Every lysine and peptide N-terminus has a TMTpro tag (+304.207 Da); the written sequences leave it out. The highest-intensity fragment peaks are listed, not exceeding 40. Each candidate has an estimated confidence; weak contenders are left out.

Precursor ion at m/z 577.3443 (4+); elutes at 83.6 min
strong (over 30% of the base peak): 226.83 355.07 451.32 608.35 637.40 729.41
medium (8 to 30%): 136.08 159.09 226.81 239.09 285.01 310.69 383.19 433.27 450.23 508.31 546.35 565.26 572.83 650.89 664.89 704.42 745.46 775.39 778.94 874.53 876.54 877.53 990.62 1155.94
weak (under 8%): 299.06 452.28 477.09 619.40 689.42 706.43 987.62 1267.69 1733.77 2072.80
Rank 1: KYDEAIEVLWK
Assignment confidence: near certain
Close rivals: none
Mods: only the fixed ones
Formula: C90[13C]21H175N17[15N]6O28
Calculated monoisotopic mass: 2305.3504 Da
Precursor mass error: -1.0 ppm
Matched intensity: 42%
Bond coverage: 8 of 10
Protein match: OmpR/PhoB-type domain-containing protein (Bd3743, Q6MH20)
Ion assignments:
ion	m/z
Y immonium	136.08
W immonium	159.09
y2-NH3 2+	310.69
y1	451.32
b3 2+	508.31
b4 2+	572.83
b5 2+	608.35
y2	637.40
b6 2+	664.89
b7 2+	729.41
b8 2+	778.94
a3	987.62

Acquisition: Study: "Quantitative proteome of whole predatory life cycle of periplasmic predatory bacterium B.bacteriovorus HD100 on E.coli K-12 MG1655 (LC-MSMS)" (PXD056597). Material from Bdellovibrio bacteriovorus HD100 was analysed. Experimental condition: strain: HD100 and K-12 MG1655; material: cell pellet; genotype: wild type; medium: Ca/HEPES buffer. Peptides were produced with trypsin as the protease. The instrument was Orbitrap Fusion Lumos.